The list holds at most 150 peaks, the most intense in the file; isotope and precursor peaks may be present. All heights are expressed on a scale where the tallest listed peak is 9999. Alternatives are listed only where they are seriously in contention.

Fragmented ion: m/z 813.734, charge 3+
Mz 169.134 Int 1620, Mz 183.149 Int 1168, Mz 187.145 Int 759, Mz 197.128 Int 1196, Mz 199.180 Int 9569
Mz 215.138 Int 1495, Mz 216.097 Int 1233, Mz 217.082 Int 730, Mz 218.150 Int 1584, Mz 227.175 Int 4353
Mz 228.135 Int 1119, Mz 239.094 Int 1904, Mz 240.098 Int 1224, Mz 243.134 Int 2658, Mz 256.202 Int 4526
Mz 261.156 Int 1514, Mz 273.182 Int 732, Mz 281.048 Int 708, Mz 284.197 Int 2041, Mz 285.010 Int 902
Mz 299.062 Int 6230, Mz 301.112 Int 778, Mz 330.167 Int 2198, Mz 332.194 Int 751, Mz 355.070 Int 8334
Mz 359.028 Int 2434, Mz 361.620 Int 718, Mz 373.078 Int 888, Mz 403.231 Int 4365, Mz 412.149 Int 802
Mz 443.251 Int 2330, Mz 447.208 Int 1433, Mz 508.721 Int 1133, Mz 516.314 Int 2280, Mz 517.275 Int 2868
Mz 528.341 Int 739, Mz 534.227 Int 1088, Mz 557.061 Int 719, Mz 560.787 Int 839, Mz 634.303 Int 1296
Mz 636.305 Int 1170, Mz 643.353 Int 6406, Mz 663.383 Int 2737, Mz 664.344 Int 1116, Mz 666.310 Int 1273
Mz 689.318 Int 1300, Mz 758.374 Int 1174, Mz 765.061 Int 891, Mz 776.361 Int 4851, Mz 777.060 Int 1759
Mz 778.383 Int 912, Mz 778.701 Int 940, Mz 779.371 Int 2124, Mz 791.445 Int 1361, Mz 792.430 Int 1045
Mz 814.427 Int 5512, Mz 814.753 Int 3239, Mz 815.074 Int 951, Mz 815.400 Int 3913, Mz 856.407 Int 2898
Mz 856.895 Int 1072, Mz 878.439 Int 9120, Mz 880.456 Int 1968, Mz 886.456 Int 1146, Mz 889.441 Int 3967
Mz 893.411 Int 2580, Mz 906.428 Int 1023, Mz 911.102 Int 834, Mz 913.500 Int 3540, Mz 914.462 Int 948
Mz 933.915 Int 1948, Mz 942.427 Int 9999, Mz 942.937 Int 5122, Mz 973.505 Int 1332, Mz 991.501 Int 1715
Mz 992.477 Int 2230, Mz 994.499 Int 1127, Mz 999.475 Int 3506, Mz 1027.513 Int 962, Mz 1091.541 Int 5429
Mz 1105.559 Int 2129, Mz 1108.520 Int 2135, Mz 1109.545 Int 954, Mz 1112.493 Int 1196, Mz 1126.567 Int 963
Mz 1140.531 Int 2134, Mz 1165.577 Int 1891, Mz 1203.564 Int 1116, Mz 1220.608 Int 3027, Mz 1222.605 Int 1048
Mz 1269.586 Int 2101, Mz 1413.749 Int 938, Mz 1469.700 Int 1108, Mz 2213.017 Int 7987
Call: ILTDIGDNQSIENHLSTYSYR
Estimated confidence: 98%
Modified residues: none; Chemical formula: C105H163N29O38; Monoisotopic mass: 2438.1714 Da; Bond coverage: 10 of 20; Observed mass: 2438.180 Da; Residues whose order the peaks leave open: T3-D4, G6-D7, N8-Q9, S10-I11, N13-H14, T17-R21
Fragment assignments:
- 199.180: a2
- 227.175: b2
- 330.167: int. LTD
- 443.251: b4
- 689.318: y5
- 776.361: y6
- 856.407: y14++
- 889.441: y7
- 933.915: y16-NH3++
- 942.427: y16++
- 942.937: y16++ isotope
- 999.475: b18-NH3++
- 1140.531: y9
- 1269.586: y10
- 1469.700: y12
- 2213.017: y19

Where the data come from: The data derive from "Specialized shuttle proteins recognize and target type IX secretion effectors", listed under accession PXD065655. organism=Flavobacterium johnsoniae. Experimental condition: strain: CJ1827 (streptomycin-resistant derivative of ATCC 17061); material: cell lysate; medium: Casitone Yeast Extract (CYE); extract: anti-GFP co-immunoprecipitation after DSSO cross-linking. The digestion used trypsin. Acquisition instrument: Q Exactive Plus. Charge deconvolution was applied to those fragments whose charge was readable.